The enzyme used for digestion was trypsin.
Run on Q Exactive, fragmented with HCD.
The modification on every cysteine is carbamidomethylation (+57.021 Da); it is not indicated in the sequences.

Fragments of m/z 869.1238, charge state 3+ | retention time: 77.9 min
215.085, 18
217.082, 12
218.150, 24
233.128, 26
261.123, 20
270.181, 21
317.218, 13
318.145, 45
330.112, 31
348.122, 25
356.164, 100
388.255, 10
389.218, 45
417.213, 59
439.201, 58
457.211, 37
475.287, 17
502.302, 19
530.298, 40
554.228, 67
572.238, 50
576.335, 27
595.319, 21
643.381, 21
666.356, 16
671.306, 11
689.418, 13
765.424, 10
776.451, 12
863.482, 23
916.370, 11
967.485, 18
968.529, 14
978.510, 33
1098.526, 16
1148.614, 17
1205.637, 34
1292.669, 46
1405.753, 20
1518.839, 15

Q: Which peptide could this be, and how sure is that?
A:
- [Gln->pyro-Glu]-QLMTDVPYGVLLSGGLDSSITSAVAK (confidence 99%)

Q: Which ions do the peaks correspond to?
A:
- int. TD, 217.082
- y2, 218.150
- int. PY-CO, 233.128
- int. PY, 261.123
- int. GVL, 270.181
- y3, 317.218
- int. PYG, 318.145
- int. MTD-H2O, 330.112
- int. MTD, 348.122
- b3, 356.164
- y4, 388.255
- int. VPYG, 417.213
- b4-H2O, 439.201
- b4, 457.211
- y5, 475.287
- int. PYGVL, 530.298
- b5-H2O, 554.228
- b5, 572.238
- y6, 576.335
- int. PYGVLL, 643.381
- b6, 671.306
- y7, 689.418
- y8, 776.451
- y9, 863.482
- y10, 978.510
- y12, 1148.614
- y13, 1205.637
- y14, 1292.669
- y15, 1405.753
- y16, 1518.839

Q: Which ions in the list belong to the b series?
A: b3, b4, b5 and b6.